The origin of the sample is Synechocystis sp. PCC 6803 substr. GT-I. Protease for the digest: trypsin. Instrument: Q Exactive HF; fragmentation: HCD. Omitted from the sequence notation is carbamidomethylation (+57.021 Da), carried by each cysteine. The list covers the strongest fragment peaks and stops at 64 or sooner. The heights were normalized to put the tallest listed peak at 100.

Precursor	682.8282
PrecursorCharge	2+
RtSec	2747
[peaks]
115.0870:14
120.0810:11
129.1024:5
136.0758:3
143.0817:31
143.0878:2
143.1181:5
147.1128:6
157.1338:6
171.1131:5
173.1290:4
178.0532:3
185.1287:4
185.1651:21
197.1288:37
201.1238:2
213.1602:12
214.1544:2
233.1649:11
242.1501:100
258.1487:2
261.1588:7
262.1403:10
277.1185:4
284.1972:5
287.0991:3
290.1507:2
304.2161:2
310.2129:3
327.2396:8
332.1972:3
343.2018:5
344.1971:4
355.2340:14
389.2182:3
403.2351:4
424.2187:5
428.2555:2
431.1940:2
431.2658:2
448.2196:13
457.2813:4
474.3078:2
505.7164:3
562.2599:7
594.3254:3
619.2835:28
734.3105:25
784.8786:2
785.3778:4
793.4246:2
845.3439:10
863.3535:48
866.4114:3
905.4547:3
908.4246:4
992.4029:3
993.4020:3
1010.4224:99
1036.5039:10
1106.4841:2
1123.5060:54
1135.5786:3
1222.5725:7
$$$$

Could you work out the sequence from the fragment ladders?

The precursor sits at m/z 682.8282 with charge 2+, so the neutral mass is 1363.642 Da.

y series, C-terminal residue first, counted from water plus a proton (19.018):
y1 147.1128: +128.0950 = K
y2 262.1403: +115.0275 = D
y3 448.2196: +186.0793 = W
y4 562.2599: +114.0403 = N
y5 619.2835: +57.0236 = G
y6 734.3105: +115.0270 = maybe D
y7 863.3535: +129.0430 = E
y8 1010.4224: +147.0689 = F
y9 1123.5060: +113.0836 = L/I
y10 1222.5725: +99.0665 = V
MH+ minus the last y ion: 142.08 = maybe A + A

b series read N-terminus first; origin at a proton (1.007):
b2 143.0817: +142.0744 = maybe A + A
b3 242.1501: +99.0684 = V
b4 355.2340: +113.0839 = L/I

Combined: (142.0744 Da)VLFE(115.0270 Da)GNWDK. These steps give only the mass of each gap. L = Leu or Ile.

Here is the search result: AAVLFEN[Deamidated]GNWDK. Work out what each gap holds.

142.0744 = AA (calculated 142.074)
115.0270 = N[Deamidated] (calculated 115.027)
The peptide's calculated mass is 1363.641 Da.

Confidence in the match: confident, 99%
Annotation:
b3 242.1501
y8 1010.4224
y9 1123.5060
y7 863.3535
b2 143.0817
y5 619.2835
y6 734.3105
internal VL-CO 185.1651
a2 115.0870
b4 355.2340
y3 448.2196
internal VL 213.1602
internal LF-CO 233.1649
Imm-F 120.0810
y7-H2O 845.3439
y2 262.1403
a4 327.2396
internal LF 261.1588
y10 1222.5725
y4 562.2599
y1 147.1128
internal AVL 284.1972
internal AV 171.1131
internal AV-CO 143.1181
y1-H2O 129.1024
b8-H2O 785.3778
internal FE 277.1185
y8-NH3 993.4020
internal N[Deamidated]GN 287.0991
y8^2+ 505.7164
y8-H2O 992.4029
internal AVLF 431.2658
a3 214.1544
y9-NH3 1106.4841
y3-NH3 431.1940